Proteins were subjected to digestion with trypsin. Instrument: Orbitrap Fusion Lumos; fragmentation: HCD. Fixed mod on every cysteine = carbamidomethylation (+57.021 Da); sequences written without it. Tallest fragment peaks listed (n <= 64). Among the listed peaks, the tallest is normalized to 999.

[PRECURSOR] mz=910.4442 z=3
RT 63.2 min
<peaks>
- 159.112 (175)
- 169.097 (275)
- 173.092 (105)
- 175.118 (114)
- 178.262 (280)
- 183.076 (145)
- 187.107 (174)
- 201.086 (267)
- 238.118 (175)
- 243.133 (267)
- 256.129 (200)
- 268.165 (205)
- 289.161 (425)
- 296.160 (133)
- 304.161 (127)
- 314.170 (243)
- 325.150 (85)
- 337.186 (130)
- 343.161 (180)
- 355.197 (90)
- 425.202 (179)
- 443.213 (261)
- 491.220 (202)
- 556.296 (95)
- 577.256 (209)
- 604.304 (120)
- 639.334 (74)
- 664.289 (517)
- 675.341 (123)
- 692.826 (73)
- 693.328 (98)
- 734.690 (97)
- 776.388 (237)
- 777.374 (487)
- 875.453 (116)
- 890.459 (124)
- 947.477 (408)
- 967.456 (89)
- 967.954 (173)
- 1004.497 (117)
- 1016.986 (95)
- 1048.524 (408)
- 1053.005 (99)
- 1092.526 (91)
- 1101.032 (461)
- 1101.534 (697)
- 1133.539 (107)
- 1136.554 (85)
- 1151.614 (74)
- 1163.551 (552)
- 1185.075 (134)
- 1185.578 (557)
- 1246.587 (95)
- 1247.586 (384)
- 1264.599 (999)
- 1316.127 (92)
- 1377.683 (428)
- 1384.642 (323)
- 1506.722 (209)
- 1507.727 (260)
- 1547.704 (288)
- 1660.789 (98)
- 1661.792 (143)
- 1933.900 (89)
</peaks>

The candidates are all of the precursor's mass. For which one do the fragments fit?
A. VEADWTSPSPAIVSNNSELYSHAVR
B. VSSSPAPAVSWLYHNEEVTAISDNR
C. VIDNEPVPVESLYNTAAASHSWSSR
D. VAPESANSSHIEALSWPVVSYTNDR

It's B: VSSSPAPAVSWLYHNEEVTAISDNR. Matched b and y ions stand at 1 for A, 21 for B, 1 for C and 5 for D.

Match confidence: almost certain
Interpreted peaks: 159.112 is a2; 169.097 is b2-H2O; 175.118 is y1; 187.107 is b2; 256.129 is b3-H2O; 268.165 is int. PAV; 289.161 is y2; 337.186 is int. PAPA; 343.161 is b4-H2O; 355.197 is int. PAVS; 491.220 is y4; 604.304 is y5; 675.341 is y6; 692.826 is y12^2+; 693.328 is y12^2+ isotope; 776.388 is y7; 875.453 is y8; 967.456 is y16^2+; 967.954 is y16^2+ isotope; 1004.497 is y9; 1016.986 is y17^2+; 1092.526 is y19-NH3^2+; 1101.032 is y19^2+; 1101.534 is y19^2+ isotope; 1133.539 is y10; 1136.554 is y20^2+; 1185.075 is y21^2+; 1247.586 is y11; 1384.642 is y12; 1547.704 is y13; 1660.789 is y14; 1661.792 is y14 isotope; 1933.900 is y16